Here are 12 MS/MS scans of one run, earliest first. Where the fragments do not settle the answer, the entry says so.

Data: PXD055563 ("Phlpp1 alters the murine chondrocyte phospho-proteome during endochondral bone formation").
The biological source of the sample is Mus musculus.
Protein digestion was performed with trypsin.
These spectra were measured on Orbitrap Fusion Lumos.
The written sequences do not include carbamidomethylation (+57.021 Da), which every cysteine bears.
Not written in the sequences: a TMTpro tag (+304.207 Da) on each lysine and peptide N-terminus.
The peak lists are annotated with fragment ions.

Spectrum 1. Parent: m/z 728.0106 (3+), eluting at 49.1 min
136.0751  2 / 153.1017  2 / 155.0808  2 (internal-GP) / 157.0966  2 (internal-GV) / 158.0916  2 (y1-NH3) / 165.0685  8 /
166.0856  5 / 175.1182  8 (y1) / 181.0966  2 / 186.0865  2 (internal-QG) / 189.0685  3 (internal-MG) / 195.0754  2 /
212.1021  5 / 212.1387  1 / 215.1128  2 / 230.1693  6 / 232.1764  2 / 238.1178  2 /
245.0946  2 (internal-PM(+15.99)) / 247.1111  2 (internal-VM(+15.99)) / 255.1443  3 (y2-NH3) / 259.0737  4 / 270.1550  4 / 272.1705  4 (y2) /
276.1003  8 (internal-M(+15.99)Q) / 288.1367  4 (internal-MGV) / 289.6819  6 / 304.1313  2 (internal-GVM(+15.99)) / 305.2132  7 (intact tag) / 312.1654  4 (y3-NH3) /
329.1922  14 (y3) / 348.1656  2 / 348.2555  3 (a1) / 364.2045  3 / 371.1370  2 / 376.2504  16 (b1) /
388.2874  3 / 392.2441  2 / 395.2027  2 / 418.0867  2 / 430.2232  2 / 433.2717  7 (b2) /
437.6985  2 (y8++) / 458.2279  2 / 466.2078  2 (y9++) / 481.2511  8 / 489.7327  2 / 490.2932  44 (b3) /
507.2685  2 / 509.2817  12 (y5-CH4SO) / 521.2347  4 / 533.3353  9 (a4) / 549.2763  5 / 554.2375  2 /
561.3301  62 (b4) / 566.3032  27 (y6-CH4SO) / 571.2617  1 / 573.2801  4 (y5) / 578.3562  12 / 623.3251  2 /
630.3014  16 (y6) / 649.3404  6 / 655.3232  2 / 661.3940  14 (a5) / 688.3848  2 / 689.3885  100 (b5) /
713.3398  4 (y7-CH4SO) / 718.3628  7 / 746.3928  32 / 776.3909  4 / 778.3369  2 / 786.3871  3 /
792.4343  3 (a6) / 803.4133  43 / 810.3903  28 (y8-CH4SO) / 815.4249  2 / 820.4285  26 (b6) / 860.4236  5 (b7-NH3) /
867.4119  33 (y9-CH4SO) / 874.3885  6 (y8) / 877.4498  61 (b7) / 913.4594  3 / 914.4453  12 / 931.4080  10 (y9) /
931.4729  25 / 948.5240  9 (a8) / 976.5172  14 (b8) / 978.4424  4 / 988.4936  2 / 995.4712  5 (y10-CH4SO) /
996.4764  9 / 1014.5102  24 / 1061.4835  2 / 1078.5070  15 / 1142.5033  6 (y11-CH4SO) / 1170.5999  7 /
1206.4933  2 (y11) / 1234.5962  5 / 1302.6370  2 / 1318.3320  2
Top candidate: AGGAQMGVM(+15.99)QGPM(+15.99)GPM(+15.99)GPR (0.50); else AGGAQMGVM(+15.99)QGPM(+15.99)GP(+15.99)MGPR (0.15); else AGGAQMGVM(+15.99)QGP(+15.99)MGPM(+15.99)GPR (0.05)
Same sequence; the site is what is uncertain.
Observed mass: 2181.010 Da

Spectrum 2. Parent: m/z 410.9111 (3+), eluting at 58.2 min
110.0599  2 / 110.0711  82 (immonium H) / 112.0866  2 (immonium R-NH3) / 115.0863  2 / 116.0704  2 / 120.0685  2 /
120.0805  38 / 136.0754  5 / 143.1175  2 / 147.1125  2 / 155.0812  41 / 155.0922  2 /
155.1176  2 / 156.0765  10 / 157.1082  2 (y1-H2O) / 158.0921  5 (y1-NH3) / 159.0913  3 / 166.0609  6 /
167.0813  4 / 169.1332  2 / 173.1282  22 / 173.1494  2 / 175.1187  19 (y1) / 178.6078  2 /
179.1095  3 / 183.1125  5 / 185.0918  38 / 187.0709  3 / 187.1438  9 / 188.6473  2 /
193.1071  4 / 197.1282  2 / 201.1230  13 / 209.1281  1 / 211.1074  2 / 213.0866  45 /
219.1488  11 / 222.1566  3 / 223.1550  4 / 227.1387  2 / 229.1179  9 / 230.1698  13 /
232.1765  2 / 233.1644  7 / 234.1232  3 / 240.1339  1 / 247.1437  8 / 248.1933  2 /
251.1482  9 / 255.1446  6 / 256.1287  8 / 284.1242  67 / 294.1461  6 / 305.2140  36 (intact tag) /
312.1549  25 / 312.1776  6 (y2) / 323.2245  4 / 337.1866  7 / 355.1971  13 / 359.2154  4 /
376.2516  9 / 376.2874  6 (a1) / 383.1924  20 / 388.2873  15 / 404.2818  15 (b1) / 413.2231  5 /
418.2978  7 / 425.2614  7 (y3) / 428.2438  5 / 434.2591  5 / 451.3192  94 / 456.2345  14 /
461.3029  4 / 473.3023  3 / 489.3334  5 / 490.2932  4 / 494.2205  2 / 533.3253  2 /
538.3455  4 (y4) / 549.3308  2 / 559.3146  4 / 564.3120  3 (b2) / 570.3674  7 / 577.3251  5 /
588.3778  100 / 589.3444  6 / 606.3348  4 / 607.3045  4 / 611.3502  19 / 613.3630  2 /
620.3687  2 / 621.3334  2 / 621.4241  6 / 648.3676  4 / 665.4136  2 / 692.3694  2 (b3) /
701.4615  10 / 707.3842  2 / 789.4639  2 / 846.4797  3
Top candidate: VCQLIHR selected as M+1 (0.65)
Observed mass: 1229.711 Da (M+1 peak)

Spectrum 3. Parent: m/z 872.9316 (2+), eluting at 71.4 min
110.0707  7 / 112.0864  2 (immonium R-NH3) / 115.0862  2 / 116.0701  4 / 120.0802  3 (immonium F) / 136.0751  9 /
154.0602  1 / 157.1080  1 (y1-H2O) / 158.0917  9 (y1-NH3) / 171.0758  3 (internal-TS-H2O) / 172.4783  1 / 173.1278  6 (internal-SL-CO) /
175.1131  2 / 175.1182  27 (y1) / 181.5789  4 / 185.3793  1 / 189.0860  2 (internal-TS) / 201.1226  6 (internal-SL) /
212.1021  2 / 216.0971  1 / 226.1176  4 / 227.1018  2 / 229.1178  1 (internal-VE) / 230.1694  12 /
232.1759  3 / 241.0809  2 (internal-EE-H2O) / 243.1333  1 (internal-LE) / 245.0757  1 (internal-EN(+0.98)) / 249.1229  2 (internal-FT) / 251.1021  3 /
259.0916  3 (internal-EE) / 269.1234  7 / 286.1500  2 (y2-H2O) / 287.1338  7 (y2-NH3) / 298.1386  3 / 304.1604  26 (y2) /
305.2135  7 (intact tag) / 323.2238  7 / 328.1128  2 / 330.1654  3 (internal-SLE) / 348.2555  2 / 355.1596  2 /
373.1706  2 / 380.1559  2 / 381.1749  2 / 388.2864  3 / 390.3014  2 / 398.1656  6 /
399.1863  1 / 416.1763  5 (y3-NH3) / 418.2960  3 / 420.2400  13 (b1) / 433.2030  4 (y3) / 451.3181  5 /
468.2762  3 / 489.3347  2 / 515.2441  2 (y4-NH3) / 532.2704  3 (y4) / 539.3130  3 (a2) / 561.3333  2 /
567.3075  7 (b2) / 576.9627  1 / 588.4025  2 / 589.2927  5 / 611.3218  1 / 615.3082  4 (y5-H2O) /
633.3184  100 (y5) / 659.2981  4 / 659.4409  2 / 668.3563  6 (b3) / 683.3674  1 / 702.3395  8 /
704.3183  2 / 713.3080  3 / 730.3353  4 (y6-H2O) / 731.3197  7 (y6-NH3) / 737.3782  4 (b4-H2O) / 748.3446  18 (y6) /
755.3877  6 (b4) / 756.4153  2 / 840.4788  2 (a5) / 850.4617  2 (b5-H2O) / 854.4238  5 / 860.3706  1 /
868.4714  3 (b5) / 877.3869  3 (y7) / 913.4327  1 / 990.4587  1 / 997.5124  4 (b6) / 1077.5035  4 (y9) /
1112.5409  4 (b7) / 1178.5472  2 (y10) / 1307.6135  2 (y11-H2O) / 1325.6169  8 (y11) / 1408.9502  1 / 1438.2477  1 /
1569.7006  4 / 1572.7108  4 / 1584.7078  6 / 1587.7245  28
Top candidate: DFTSLEN(+0.98)TVEER (0.99)
Bonds covered: 11 of 11 | Observed mass: 1743.849 Da

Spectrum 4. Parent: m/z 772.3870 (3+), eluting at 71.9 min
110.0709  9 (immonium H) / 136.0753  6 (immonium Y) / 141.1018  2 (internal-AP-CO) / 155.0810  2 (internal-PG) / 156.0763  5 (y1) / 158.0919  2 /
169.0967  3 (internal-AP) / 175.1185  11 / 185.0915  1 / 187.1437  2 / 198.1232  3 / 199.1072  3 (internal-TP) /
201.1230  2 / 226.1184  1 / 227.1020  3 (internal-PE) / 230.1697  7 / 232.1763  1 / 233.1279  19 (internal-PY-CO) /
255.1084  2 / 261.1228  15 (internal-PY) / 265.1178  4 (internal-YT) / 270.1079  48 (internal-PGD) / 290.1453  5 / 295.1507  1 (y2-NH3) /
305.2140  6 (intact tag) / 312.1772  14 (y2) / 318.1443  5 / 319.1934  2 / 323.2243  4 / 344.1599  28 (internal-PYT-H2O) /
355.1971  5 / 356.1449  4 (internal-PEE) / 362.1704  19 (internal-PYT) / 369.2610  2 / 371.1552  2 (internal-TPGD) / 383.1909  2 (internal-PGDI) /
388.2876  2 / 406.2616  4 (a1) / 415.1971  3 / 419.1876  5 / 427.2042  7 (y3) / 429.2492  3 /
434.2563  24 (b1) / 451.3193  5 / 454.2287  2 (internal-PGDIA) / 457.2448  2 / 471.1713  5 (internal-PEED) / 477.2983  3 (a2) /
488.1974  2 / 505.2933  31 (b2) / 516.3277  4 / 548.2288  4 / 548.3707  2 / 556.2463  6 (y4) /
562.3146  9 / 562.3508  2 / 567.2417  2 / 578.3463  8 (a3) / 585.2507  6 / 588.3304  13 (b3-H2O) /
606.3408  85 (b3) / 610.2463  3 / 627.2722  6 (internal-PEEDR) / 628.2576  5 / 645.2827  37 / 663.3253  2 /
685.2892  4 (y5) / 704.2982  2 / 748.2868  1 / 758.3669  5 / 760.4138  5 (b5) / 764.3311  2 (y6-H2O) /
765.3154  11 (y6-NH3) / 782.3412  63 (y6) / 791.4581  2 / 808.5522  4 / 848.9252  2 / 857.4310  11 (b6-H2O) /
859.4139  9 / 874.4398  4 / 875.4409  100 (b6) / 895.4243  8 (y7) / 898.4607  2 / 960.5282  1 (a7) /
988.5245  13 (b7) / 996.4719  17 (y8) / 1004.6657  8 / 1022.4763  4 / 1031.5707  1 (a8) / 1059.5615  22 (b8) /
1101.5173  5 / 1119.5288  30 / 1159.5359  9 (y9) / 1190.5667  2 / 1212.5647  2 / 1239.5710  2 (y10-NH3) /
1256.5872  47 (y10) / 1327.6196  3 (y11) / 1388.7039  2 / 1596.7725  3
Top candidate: EATPGDIAPYTIPEEDRH (0.99)
Bonds covered: 16 of 17 | Observed mass: 2314.139 Da

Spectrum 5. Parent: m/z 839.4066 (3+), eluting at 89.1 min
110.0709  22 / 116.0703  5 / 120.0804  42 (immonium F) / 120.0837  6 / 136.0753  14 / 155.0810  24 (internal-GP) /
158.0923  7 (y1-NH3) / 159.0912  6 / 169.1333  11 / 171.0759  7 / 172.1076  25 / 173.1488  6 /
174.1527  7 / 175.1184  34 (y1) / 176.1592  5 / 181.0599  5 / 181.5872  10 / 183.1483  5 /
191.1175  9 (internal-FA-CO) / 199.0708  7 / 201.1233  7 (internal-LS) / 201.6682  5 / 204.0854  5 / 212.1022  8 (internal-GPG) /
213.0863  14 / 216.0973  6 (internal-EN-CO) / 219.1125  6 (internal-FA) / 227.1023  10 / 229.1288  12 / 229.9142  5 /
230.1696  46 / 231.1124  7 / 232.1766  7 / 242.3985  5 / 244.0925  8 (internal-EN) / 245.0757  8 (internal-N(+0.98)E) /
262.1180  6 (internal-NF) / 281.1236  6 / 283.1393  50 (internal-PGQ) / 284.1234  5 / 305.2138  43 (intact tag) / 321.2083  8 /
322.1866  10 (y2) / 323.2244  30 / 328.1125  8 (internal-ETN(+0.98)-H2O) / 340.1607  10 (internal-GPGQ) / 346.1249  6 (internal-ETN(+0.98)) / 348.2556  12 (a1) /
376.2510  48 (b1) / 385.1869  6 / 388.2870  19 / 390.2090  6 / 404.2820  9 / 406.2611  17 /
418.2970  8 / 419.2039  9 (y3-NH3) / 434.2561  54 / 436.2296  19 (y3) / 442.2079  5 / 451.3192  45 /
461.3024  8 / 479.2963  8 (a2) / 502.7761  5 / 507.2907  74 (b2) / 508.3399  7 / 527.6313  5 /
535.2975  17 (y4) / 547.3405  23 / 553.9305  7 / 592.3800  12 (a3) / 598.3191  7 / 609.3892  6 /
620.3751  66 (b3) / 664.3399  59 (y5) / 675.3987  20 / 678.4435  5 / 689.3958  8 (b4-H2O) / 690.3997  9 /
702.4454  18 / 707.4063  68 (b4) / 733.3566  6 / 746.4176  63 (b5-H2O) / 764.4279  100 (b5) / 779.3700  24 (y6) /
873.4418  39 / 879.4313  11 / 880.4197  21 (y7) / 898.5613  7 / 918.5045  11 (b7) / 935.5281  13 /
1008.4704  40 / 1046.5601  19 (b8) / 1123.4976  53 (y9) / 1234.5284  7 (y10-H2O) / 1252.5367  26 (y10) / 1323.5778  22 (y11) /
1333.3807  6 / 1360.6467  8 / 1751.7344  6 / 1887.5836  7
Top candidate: AMLSGPGQFAENETN(+0.98)EVNFR (0.75); else AMLSGPGQFAEN(+0.98)ETNEVNFR (0.25)
Same sequence; the site is what is uncertain.
Observed mass: 2515.198 Da

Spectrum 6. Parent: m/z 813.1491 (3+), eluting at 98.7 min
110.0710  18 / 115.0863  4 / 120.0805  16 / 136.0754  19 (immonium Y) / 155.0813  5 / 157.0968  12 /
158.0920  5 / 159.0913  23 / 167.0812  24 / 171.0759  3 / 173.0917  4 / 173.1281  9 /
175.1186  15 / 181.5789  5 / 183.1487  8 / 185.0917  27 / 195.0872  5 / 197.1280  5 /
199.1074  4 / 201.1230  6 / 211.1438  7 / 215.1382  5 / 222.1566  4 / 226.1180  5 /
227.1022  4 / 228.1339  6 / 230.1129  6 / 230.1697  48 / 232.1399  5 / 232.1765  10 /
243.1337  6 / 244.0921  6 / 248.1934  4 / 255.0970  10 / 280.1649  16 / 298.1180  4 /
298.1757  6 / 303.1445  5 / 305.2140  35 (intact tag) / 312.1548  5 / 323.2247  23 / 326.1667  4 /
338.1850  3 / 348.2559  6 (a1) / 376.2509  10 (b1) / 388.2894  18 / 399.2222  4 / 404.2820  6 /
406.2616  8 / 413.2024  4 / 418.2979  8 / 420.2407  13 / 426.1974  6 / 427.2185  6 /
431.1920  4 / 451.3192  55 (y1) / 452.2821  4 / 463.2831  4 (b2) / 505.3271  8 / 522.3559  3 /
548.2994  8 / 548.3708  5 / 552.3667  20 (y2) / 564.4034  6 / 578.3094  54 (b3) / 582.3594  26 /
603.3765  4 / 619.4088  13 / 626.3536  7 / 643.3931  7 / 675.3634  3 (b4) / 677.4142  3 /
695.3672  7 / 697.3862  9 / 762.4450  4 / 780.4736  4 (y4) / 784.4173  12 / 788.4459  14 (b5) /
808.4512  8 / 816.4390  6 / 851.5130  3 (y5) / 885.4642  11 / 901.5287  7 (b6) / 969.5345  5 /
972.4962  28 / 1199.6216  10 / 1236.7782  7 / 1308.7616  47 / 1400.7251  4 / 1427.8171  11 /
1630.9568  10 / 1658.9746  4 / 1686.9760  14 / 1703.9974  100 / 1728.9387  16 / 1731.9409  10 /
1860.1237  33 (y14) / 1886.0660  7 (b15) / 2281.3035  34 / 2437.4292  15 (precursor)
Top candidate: ASDPILYRPVAVALDTK (0.99)
Bonds covered: 10 of 16 | Observed mass: 2436.425 Da

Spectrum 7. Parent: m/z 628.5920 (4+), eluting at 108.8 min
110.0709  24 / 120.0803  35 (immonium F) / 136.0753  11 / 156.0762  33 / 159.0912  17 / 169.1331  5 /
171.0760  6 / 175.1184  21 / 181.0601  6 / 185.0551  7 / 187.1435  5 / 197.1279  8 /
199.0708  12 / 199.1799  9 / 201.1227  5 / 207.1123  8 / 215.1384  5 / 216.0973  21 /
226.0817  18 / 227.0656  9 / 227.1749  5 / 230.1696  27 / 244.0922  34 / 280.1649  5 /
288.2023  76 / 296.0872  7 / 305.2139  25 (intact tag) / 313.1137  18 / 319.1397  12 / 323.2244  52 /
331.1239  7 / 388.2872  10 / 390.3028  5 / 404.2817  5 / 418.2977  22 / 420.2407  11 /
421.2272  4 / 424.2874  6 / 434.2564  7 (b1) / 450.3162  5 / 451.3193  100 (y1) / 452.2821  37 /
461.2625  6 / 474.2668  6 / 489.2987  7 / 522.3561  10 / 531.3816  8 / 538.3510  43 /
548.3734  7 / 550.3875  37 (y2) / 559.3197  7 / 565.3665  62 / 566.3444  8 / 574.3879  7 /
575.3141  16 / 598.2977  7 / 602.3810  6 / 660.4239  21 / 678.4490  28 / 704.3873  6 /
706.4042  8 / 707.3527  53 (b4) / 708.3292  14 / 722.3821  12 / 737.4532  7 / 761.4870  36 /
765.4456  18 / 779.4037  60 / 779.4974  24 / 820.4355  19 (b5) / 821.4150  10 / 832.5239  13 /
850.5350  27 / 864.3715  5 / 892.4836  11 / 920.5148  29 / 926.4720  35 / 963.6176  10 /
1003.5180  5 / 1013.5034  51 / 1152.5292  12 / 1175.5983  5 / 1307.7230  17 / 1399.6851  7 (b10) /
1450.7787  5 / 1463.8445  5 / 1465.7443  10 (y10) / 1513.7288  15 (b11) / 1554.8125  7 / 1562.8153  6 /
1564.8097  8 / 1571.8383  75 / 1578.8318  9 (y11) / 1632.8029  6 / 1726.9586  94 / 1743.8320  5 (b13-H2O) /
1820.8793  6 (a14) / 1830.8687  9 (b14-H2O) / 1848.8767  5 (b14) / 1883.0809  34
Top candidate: EASDIILTDDNFTSIVK + a sodium ion in place of a proton (+21.982 Da) (site open) (0.90)
Observed mass: 2510.339 Da

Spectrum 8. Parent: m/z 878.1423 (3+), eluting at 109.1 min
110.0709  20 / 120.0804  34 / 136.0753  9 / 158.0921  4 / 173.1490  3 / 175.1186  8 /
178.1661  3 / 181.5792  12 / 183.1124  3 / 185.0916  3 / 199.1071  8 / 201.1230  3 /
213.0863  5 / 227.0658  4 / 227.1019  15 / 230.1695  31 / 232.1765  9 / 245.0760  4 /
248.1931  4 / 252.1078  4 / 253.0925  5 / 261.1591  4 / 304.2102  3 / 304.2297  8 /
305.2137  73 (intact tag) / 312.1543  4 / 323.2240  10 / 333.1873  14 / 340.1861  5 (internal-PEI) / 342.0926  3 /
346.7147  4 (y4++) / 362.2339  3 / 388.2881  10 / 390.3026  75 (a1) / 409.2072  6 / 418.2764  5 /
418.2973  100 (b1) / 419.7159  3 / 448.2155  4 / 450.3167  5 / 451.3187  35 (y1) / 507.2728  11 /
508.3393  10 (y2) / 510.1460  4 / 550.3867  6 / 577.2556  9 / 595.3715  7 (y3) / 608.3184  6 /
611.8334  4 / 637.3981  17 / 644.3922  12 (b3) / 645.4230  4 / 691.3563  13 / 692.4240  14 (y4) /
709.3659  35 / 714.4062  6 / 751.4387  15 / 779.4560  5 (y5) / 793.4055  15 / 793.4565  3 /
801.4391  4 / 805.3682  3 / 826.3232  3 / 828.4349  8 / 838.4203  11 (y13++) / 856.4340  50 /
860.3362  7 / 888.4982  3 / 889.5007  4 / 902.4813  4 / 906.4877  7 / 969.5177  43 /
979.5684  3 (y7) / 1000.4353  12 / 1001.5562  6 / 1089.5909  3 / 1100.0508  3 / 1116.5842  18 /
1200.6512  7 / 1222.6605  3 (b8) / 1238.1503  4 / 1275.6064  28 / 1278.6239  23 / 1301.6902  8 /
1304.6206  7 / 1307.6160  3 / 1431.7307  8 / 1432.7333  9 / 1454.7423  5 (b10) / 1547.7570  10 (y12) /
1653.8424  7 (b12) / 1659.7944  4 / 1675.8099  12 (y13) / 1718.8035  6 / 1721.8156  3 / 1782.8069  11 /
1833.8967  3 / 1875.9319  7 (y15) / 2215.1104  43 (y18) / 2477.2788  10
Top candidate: IPEISIQDMTAQVTSPSGK, carrying a sodium ion in place of a proton (+21.982 Da) at an undetermined site (0.90)
Observed mass: 2631.405 Da

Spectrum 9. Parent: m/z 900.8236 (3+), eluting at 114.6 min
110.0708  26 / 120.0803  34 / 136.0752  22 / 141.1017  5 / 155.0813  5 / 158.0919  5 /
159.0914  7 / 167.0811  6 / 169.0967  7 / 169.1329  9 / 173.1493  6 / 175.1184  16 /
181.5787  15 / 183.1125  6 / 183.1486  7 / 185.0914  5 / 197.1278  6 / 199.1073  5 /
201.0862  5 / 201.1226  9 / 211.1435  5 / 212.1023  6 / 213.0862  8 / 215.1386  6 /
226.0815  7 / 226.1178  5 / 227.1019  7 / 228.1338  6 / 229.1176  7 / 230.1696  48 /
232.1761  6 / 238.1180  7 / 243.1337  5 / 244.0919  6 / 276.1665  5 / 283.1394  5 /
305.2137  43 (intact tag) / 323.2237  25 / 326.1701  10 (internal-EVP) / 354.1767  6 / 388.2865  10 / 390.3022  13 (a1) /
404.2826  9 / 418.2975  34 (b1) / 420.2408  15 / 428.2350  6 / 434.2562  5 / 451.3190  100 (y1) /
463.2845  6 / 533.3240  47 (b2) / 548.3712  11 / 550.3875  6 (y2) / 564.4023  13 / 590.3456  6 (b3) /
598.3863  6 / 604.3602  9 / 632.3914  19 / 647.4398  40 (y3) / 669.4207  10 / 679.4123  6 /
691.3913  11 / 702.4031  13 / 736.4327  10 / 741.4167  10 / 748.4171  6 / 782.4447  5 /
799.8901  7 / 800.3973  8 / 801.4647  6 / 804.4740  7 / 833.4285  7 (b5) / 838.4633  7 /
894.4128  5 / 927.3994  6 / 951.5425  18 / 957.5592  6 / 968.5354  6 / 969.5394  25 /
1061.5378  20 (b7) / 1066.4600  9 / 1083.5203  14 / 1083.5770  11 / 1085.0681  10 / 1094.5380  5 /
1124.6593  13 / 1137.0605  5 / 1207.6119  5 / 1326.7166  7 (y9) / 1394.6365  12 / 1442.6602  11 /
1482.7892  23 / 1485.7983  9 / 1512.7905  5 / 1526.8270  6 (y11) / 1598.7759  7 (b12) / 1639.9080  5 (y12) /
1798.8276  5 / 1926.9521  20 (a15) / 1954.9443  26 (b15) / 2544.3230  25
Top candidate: LDGNELDLSLSDLNEVPVK with a sodium ion in place of a proton (+21.982 Da) (unlocalised) (0.90)
Observed mass: 2699.449 Da

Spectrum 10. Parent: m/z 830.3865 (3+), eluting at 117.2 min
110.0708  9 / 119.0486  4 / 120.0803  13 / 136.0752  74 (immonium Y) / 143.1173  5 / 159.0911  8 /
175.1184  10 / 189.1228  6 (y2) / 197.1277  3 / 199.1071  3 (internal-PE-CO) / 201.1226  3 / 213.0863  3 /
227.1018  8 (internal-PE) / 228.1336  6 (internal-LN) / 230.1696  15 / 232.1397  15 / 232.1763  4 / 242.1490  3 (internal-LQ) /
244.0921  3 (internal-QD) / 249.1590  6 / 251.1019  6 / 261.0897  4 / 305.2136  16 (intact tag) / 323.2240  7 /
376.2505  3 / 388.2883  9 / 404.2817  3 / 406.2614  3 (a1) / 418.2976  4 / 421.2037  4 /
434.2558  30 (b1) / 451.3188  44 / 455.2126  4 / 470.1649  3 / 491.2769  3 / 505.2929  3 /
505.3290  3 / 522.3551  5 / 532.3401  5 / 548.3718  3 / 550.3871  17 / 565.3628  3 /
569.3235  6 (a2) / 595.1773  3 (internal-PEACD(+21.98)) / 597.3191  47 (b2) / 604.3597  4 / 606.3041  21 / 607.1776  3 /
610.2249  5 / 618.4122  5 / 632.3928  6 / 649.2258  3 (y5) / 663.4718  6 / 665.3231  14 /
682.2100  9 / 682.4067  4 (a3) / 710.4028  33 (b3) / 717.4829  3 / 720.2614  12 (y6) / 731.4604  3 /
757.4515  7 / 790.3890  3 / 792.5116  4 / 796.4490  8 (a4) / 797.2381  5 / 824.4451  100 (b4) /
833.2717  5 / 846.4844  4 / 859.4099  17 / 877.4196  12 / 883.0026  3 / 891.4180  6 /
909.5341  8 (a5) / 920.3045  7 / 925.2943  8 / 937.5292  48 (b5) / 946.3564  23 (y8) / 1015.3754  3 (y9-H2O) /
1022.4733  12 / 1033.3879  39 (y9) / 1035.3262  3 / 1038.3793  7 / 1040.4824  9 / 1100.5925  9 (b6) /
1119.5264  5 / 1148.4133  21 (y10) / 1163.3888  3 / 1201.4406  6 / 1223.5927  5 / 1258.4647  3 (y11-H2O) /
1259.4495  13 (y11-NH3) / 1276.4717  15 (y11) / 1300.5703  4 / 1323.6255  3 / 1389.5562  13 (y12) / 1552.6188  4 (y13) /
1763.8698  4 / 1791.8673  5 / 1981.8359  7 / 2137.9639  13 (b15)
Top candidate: EYLNLYLQDSPEACDYGL, carrying a sodium ion in place of a proton (+21.982 Da) at an undetermined site (0.90)
Observed mass: 2488.138 Da

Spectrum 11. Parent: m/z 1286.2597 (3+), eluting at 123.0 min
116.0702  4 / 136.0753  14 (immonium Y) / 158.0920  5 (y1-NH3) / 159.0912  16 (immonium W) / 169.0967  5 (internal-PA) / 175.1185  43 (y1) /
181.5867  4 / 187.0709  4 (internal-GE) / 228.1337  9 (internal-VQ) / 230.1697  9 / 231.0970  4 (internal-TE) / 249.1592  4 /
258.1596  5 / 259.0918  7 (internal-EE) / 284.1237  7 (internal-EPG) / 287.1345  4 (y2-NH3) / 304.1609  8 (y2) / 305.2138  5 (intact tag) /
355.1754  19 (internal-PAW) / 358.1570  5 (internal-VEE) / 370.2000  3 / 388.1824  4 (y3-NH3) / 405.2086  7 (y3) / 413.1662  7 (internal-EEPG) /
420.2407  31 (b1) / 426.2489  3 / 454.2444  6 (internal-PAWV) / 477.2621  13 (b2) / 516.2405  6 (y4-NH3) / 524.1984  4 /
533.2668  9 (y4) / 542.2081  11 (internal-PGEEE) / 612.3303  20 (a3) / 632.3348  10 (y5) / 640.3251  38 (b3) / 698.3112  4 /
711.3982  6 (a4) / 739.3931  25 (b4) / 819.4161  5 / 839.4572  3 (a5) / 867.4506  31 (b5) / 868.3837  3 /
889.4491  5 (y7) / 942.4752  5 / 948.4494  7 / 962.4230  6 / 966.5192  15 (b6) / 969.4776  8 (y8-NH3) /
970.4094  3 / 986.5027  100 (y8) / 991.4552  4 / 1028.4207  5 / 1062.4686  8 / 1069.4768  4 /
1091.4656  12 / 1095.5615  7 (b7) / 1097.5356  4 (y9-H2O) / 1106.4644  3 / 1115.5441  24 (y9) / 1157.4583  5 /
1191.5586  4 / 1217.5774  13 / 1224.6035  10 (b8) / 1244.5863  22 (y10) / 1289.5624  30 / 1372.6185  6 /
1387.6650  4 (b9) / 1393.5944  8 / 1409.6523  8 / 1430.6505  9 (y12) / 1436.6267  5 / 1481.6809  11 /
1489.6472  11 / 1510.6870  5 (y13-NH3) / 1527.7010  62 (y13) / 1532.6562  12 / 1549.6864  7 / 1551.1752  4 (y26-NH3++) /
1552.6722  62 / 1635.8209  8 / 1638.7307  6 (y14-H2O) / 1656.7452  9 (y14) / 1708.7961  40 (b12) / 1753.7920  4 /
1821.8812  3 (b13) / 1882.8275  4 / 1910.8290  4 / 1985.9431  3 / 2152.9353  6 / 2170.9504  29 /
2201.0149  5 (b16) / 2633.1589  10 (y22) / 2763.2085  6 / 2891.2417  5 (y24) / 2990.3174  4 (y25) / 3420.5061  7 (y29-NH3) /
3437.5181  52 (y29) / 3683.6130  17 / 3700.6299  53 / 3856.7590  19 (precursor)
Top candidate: DGYVQVEEYIADLYSEEPGEEEPAWVQTER with a sodium ion in place of a proton (+21.982 Da); the site is not settled (0.90)
Observed mass: 3855.757 Da

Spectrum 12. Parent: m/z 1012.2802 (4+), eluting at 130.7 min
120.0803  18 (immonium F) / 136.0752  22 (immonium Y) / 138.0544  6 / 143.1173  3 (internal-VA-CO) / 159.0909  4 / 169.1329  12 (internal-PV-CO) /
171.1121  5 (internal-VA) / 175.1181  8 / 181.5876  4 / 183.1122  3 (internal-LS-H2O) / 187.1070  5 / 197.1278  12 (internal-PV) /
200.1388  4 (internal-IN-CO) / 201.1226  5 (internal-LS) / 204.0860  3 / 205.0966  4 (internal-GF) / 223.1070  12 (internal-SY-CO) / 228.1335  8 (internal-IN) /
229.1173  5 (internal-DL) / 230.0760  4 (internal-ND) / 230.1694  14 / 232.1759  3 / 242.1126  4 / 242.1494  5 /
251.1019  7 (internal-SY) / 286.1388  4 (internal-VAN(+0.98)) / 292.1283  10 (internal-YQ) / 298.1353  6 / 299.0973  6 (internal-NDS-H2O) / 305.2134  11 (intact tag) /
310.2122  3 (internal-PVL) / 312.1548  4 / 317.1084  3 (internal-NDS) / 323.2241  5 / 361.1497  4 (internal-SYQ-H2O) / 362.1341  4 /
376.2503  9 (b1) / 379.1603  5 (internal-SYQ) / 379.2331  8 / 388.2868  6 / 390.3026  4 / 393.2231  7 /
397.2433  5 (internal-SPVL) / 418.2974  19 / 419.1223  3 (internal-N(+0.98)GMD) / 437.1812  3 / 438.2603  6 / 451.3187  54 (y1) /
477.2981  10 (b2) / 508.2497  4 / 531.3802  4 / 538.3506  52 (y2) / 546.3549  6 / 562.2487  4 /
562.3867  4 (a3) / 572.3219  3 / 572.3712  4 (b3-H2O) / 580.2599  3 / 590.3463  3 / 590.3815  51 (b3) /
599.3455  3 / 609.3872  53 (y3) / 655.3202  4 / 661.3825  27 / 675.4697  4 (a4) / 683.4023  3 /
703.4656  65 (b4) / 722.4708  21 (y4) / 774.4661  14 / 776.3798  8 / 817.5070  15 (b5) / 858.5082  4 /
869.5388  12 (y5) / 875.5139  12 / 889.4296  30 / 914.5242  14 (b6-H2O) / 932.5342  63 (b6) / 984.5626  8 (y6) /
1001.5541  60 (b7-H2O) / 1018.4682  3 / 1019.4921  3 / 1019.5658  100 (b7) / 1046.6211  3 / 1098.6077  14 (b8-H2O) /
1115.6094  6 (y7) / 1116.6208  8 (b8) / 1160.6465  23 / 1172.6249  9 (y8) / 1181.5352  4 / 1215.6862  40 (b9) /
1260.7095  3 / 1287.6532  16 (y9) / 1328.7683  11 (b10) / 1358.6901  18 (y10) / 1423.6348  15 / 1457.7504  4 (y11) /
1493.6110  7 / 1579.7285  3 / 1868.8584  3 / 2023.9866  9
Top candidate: ATLINDSPVLSYTDLVGFSYQVAN(+0.98)GMDFLASK (0.90)
Bonds covered: 21 of 31 | Observed mass: 4045.092 Da